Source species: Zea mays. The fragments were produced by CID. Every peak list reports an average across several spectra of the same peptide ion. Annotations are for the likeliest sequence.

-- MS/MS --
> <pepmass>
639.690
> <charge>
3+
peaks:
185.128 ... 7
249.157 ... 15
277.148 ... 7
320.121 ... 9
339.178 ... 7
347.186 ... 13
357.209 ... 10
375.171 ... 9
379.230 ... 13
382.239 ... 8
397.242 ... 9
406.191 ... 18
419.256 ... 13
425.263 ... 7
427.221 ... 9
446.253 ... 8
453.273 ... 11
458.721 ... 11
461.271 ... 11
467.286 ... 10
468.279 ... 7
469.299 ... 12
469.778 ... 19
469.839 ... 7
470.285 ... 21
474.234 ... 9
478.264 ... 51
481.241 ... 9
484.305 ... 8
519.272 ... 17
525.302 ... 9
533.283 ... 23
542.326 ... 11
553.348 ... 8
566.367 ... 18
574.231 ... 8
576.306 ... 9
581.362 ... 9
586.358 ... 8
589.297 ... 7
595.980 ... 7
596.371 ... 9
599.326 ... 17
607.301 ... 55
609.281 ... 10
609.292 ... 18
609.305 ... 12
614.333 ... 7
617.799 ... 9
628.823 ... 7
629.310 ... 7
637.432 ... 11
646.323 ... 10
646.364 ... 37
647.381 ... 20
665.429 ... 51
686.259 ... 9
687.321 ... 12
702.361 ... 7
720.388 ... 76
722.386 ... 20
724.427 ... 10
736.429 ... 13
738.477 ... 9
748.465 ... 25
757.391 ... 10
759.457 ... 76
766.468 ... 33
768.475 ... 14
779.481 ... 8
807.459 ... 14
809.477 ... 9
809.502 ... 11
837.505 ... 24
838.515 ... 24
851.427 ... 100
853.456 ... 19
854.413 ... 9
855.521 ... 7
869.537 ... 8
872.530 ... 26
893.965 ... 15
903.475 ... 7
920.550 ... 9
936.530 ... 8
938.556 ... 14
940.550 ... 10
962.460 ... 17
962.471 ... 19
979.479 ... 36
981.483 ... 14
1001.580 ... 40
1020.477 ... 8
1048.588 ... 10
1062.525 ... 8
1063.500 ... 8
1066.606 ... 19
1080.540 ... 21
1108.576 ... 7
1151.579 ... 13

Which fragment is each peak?
b2 at 185.128, int(GKPV) at 382.239, int(PVVT) at 397.242, b9^2+ at 419.256, b10-NH3^2+ at 461.271, b5 at 467.286, int(PVVTA) at 468.279, b10^2+ at 469.778, b10^2+ isotope at 470.285, int(TQML) at 474.234, y4 at 478.264, y8-H2O^2+ at 481.241, b11-NH3^2+ at 525.302, b6 at 566.367, y10^2+ at 576.306, y5-H2O at 589.297, b12^2+ at 599.326, y5 at 607.301, y11-H2O^2+ at 617.799, a7 at 637.432, b13-NH3^2+ at 647.381, b7 at 665.429, y6-H2O at 702.361, y6 at 720.388, a8 at 738.477, b8-H2O at 748.465, b8 at 766.468, b9 at 837.505, b9 isotope at 838.515, y7 at 851.427, y17-NH3^2+ at 893.965, b10-H2O at 920.550, b10 at 938.556, y8-NH3 at 962.471, y8 at 979.479, b11-H2O at 1048.588, y9-H2O at 1062.525, y9-NH3 at 1063.500, b11 at 1066.606, y9 at 1080.540, y10 at 1151.579

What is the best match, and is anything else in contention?
  IAGKPVVTATQMLESMIK	99%

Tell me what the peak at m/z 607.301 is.
The annotation at m/z 607.301 is y5, which stands for the last 5 residues (ESMIK), charge 1+.

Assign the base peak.
At m/z 851.427: y7, corresponding to the last 7 residues (MLESMIK), charge 1+.

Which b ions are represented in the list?
b2, b5, b6, b7, b8, b9, b10, b11 and b12.